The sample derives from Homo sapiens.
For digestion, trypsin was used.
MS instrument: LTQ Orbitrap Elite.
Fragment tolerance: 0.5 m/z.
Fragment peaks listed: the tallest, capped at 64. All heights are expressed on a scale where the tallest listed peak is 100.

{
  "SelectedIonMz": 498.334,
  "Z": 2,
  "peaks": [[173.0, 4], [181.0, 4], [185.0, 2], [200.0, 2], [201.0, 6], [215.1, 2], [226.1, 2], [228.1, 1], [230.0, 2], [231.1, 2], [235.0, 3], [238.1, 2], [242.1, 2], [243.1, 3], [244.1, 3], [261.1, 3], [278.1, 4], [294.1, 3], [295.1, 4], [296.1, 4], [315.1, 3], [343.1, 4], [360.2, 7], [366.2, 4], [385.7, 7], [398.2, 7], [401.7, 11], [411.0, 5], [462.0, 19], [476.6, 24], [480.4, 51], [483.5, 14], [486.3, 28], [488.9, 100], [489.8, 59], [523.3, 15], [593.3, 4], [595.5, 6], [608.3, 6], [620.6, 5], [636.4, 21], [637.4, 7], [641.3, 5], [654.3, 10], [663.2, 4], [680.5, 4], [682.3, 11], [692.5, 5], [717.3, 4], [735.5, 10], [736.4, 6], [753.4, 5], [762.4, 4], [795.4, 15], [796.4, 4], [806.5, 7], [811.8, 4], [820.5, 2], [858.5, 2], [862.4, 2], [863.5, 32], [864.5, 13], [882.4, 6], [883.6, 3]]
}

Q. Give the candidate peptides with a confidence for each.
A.
1. K(+4.03)GAVITQIR(+6.02)	0.99

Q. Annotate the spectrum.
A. 294.1 [y2 +IR(+6.02)], 523.3 [y4 +TQ], 636.4 [y5 +I], 735.5 [y6 +V], 806.5 [y7 +A], 863.5 [y8 +G], 261.1 [b3 +K(+4.03)GA], 360.2 [b4 +V], 173.0 [b2-NH3], 243.1 [b3-H2O], 244.1 [b3-NH3], 488.9 [precursor-H2O^2], 637.4 [y5 M+1], 736.4 [y6 M+1], 864.5 [y8 M+1]

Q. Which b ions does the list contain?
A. b3 and b4.

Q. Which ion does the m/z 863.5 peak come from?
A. The ion observed at m/z 863.5 is y8. It represents the last 8 residues (GAVITQIR), charge 1+.

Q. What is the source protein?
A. Vigilin (HDLBP, Q00341), residues 1071 to 1079.

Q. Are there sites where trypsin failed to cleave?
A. None.